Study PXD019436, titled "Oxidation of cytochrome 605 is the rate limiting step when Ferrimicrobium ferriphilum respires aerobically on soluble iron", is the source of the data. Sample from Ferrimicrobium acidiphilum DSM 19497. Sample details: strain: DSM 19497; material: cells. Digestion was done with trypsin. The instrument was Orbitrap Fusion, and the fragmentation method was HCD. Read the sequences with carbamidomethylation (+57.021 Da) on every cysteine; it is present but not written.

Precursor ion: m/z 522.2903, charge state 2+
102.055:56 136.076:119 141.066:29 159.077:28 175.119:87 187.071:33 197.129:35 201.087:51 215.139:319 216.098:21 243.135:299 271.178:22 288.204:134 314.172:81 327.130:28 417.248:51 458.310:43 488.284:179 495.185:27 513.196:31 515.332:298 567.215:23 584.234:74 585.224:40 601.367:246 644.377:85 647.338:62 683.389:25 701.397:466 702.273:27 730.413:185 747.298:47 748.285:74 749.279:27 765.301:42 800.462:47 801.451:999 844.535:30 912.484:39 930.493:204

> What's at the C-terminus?
Arginine, R.

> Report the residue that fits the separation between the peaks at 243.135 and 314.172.
Here the gap is 71.037, a match for alanine (A) with its residue mass of 71.037.

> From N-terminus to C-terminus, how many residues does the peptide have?
It contains 9 residues.

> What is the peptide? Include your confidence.
  LEAELAELR [0.99]

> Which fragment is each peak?
imm. E = 102.055, y1 = 175.119, internal-EA = 201.087, a2 = 215.139, b2 = 243.135, y2-NH3 = 271.178, y2 = 288.204, b3 = 314.172, y3 = 417.248, y4 = 488.284, y5 = 601.367, y6 = 730.413, y7 = 801.451, y8-H2O = 912.484, y8 = 930.493